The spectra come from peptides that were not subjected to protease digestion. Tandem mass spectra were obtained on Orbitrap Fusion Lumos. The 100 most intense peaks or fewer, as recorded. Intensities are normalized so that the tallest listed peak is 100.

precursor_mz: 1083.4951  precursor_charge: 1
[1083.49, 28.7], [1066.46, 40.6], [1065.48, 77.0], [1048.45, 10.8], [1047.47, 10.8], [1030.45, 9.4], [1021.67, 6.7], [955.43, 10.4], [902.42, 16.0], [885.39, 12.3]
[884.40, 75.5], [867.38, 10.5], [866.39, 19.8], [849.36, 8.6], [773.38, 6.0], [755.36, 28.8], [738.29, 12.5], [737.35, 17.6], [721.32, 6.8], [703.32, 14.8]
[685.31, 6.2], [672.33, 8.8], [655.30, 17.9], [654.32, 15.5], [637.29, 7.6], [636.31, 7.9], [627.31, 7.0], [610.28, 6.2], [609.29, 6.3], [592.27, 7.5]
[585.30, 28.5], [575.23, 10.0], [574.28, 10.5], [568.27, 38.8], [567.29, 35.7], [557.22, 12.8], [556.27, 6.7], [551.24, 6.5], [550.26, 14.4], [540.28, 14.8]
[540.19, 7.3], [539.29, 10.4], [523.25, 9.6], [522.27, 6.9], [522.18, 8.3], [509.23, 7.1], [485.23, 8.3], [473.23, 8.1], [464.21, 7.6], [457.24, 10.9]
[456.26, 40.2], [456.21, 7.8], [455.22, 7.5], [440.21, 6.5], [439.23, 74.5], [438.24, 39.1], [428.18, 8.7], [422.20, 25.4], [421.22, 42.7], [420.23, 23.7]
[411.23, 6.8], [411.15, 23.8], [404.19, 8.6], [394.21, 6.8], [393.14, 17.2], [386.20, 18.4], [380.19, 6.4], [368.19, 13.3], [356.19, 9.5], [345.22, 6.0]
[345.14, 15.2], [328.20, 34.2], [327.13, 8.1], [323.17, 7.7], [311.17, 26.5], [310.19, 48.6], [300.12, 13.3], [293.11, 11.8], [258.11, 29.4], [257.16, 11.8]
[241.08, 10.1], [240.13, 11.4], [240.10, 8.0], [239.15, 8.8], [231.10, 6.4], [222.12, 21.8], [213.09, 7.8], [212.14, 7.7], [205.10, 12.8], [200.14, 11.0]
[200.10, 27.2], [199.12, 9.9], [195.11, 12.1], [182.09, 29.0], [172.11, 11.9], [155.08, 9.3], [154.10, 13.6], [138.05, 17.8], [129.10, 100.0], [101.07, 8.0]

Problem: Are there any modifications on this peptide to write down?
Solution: None.

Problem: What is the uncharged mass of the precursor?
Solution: 1082.488 Da, which is the difference m/z − 1.00728 multiplied by 1.

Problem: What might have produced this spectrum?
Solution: QAKQESTEY
P(correct): 99%

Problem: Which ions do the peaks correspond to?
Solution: 884.40 -> y7; 955.43 -> y8; 200.10 -> b2; 328.20 -> b3; 456.26 -> b4; 585.30 -> b5; 672.33 -> b6; 773.38 -> b7; 902.42 -> b8; 293.11 -> y2-H2O; 738.29 -> y6-H2O; 866.39 -> y7-H2O; 867.38 -> y7-NH3; 438.24 -> b4-H2O; 439.23 -> b4-NH3; 567.29 -> b5-H2O; 568.27 -> b5-NH3; 654.32 -> b6-H2O; 655.30 -> b6-NH3; 755.36 -> b7-H2O; 101.07 -> a1; 172.11 -> a2; 1065.48 -> parent-H2O; 1066.46 -> parent-NH3; 1083.49 -> parent; 200.14 -> int AK; 213.09 -> int TE-H2O; 231.10 -> int TE; 240.10 -> int QE-H2O; 257.16 -> int KQ; 258.11 -> int QE; 327.13 -> int QES-H2O; 345.14 -> int QES; 368.19 -> int KQE-H2O; 386.20 -> int KQE; 457.24 -> int AKQE; 473.23 -> int KQES

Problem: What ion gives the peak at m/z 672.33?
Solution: m/z 672.33 corresponds to b6, i.e. the first 6 residues (QAKQES), charge 1+.

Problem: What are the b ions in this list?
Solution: b2, b3, b4, b5, b6, b7 and b8.